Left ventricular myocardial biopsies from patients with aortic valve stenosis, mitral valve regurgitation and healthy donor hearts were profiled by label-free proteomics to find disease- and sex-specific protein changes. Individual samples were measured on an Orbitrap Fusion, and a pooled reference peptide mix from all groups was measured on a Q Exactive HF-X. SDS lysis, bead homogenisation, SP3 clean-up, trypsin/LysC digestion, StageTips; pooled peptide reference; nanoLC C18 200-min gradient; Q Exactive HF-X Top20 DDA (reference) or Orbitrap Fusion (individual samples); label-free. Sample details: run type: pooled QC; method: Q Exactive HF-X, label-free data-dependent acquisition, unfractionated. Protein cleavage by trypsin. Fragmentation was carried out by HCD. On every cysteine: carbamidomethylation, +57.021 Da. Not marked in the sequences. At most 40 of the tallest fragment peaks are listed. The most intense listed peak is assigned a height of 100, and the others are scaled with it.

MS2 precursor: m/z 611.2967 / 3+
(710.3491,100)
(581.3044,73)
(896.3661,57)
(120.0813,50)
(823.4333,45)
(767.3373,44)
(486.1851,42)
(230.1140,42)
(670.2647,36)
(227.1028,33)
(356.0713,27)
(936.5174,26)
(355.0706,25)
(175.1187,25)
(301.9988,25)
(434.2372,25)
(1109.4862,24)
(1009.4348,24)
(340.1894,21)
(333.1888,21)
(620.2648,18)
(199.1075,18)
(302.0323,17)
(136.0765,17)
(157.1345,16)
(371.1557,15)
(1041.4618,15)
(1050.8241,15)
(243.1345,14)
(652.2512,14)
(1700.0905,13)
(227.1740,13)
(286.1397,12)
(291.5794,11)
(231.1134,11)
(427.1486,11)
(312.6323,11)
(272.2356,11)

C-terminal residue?
Arginine [R].

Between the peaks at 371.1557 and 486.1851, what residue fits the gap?
The distance between the peaks is 115.0294, which fits the residue mass of aspartate (D), 115.0269.

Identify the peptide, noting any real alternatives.
PSADDPSPELLEFTSAR, 0.99

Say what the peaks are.
175.12 is y1 | 333.19 is y3 | 434.24 is y4 | 581.30 is y5 | 710.35 is y6 | 823.43 is y7 | 936.52 is y8 | 371.16 is b4 | 486.19 is b5 | 670.26 is b7 | 896.37 is b9 | 199.11 is PE-CO internal | 227.10 is PE internal | 227.17 is LL internal | 243.13 is EL internal | 340.19 is PEL internal | 120.08 is Imm-F

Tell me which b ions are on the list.
b4, b5, b7 and b9.